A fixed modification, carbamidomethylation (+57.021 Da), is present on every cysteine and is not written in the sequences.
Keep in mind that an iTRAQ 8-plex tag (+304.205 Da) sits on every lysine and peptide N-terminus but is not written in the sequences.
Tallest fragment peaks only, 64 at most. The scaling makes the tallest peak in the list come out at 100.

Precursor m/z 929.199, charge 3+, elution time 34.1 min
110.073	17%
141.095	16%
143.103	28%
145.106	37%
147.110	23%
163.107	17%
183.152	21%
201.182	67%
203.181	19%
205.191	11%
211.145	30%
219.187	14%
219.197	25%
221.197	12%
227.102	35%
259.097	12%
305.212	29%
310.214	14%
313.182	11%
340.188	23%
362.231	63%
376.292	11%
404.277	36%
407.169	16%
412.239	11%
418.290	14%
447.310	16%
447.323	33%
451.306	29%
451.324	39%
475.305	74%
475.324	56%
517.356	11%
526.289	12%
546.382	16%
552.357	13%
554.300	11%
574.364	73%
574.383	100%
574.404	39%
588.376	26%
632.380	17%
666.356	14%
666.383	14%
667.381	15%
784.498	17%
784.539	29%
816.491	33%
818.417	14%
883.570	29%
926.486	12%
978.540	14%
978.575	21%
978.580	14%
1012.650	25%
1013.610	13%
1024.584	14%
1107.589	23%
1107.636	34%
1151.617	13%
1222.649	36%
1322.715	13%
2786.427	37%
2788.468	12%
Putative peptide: GLVPIVEPEILVDGPHDIHK
Match confidence: 0.99
Modified residues: only the fixed ones
Calculated monoisotopic mass: 2784.5999 Da
Intensity explained: 36%
Observed mass: 2784.575 Da
Specificity: one end was not made by the enzyme
Annotation: 574.383 b3; 362.231 b1; 475.324 b2; 451.324 y1; 1222.649 y8; 1107.636 y7; 816.491 y4; 447.323 a2; 305.212 cleaved tag; 784.539 b5; 588.376 y2; 1012.650 b7; 340.188 int. PEI; 110.073 imm(H); 407.169 int. DGPH; 546.382 a3; 310.214 int. LVP

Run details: The sample was sourced from Arachis hypogaea. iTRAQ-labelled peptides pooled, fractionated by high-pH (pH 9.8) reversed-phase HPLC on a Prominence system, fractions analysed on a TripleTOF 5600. Experimental condition: run type: fraction series; material: shell; extract: high-pH reversed-phase peptide fraction; itraq channels: mixed treatment conditions. Digested with trypsin. Analysis was carried out on TripleTOF 5600.